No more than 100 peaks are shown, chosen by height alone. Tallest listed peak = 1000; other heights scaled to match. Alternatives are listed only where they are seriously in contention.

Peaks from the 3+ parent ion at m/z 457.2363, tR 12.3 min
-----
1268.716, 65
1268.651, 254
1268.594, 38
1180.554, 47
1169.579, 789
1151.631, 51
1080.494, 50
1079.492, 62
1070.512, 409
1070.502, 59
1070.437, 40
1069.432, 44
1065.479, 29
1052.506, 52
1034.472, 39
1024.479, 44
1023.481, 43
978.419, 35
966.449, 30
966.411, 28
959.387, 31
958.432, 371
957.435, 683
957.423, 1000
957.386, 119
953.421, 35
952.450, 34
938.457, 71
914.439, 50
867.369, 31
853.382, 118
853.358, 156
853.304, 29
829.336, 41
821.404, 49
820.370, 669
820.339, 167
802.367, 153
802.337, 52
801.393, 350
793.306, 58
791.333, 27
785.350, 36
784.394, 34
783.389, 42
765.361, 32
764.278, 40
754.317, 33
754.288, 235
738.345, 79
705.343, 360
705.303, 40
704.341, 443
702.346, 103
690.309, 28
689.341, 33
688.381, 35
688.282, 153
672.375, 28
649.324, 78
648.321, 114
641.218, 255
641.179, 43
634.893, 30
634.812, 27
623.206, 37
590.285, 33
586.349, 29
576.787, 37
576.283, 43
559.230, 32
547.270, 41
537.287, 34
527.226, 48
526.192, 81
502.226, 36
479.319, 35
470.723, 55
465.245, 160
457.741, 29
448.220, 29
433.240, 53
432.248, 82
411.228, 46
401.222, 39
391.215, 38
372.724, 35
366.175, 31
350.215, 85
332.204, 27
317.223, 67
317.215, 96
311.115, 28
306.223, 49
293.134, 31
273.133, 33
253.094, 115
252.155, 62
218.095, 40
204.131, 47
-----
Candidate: TVVIHDGTDDLGK (0.99)
PTMs: none | Mass error: -1.0 ppm | Matched intensity: 43% | Backbone bonds with an ion: 10 of 12 | Measured neutral mass: 1368.687 Da
Ion assignments:
957.423	y(9)
1169.579	y(11)
820.370	y(8)
1070.512	y(10)
958.432	y(9)+i
1268.651	y(12)
465.245	internal VIHD
802.367	y(8)-H2O
648.321	y(6)
317.215	y(3)
432.248	y(4)
649.324	y(6)+i
938.457	b(9)
1052.506	y(10)-H2O
204.131	y(2)
576.283	y(11)-H2O^2
547.270	y(5)
576.787	y(11)-H2O^2+i
366.175	internal IHD

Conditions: Enzymatic digestion was performed using trypsin. Mass spectrometer: autoflex. Fragmentation method: CID.